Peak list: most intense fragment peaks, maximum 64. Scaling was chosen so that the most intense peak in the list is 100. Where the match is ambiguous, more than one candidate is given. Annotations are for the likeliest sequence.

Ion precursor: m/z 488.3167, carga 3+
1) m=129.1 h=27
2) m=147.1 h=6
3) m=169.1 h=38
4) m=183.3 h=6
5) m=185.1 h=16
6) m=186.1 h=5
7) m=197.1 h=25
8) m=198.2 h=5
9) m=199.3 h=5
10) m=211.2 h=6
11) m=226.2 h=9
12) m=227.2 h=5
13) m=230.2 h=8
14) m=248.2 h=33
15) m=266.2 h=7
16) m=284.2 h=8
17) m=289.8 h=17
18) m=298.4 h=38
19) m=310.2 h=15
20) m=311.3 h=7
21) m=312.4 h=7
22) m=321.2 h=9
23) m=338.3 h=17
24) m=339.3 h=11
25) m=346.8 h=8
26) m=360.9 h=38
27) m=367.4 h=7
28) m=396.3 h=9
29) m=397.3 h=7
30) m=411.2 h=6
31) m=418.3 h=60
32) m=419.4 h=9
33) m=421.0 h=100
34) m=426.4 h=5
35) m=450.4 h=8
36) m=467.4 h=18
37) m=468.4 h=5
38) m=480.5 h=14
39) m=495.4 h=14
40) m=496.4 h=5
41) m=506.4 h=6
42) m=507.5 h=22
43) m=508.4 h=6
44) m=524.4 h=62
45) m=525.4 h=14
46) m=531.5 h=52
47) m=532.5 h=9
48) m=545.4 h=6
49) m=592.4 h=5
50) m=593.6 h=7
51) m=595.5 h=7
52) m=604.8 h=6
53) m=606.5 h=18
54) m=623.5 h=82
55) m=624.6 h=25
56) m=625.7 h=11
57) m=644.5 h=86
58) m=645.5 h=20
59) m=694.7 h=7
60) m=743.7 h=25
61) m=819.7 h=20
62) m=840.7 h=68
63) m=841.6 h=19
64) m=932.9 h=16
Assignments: 129.1 -> y1-H2O, 147.1 -> y1, 226.2 -> b2, 230.2 -> y2-H2O, 248.2 -> y2, 360.9 -> b7^2+, 418.3 -> y4, 419.4 -> y4 isotope, 421.0 -> y8^2+, 450.4 -> b4-NH3, 467.4 -> b4, 468.4 -> b4 isotope, 506.4 -> b5-H2O, 507.5 -> b5-NH3, 508.4 -> b5-NH3 isotope, 524.4 -> b5, 525.4 -> b5 isotope, 531.5 -> y5, 532.5 -> y5 isotope, 595.5 -> a6, 606.5 -> b6-NH3, 623.5 -> b6, 624.6 -> b6 isotope, 644.5 -> y6, 645.5 -> y6 isotope, 743.7 -> y7, 819.7 -> b8, 840.7 -> y8, 841.6 -> y8 isotope
Matches:
* KPIQGVPVLLGITK - 99%
Chemical formula: C69H123N17O17
Precursor error: -0.0 ppm
Protein: DNA-directed RNA polymerase subunit beta' (rpoC, A9W8N9)
Location: 1300-1313
Protein's organism: Methylorubrum extorquens

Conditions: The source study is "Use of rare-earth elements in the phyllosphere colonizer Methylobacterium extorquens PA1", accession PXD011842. Taxon: Methylorubrum extorquens PA1. Recorded for this sample: strain: PA1; material: bacterial cells. Digestion was done with trypsin. Spectra from Orbitrap Fusion, fragmentation method HCD. Fragments were measured at unit resolution, so match them within 0.5 m/z.